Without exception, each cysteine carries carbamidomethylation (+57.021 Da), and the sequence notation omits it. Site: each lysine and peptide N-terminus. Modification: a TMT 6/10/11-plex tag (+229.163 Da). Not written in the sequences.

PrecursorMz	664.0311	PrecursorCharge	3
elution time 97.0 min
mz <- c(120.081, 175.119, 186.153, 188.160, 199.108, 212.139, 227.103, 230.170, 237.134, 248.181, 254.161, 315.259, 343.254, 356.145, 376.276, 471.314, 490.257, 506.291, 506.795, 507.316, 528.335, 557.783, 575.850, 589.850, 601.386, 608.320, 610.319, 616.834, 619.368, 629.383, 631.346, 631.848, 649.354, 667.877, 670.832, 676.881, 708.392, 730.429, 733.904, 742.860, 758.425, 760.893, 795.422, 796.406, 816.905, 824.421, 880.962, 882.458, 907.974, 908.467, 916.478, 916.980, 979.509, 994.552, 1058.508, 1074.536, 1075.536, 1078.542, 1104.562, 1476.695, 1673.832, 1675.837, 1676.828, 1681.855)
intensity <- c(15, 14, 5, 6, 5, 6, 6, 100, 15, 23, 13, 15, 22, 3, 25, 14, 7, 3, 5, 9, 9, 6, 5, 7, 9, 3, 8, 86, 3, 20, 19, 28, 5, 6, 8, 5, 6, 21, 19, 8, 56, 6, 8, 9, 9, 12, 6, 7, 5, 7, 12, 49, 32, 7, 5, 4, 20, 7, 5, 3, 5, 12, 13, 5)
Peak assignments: 230.170 is tag ion, 254.161 is y2^2+, 315.259 is a1, 343.254 is b1, 376.276 is y1, 471.314 is b2, 490.257 is y7^2+, 506.291 is b7^2+, 507.316 is y2, 528.335 is b3, 601.386 is a4, 608.320 is y9-NH3^2+, 616.834 is y9^2+, 629.383 is b4, 708.392 is y4, 730.429 is a5, 758.425 is b5, 795.422 is y5, 824.421 is y13^2+, 882.458 is y6, 979.509 is y7, 994.552 is b7-NH3
Match: LQGTEPRPSSSNMK
Confidence in the match: 99%
Modified residues: only the fixed ones
Precursor mass error: -0.2 ppm
Cleavages seen: 11 of 13
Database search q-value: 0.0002
Protein match: Kinesin light chain 4 (KLC4, Q9NSK0)
Species: Homo sapiens

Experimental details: Source organism: Homo sapiens. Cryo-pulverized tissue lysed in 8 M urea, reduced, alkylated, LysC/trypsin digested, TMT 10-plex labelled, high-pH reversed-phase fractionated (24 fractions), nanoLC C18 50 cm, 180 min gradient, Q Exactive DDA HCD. For digestion, trypsin was used. Instrument and fragmentation method: Q Exactive, HCD.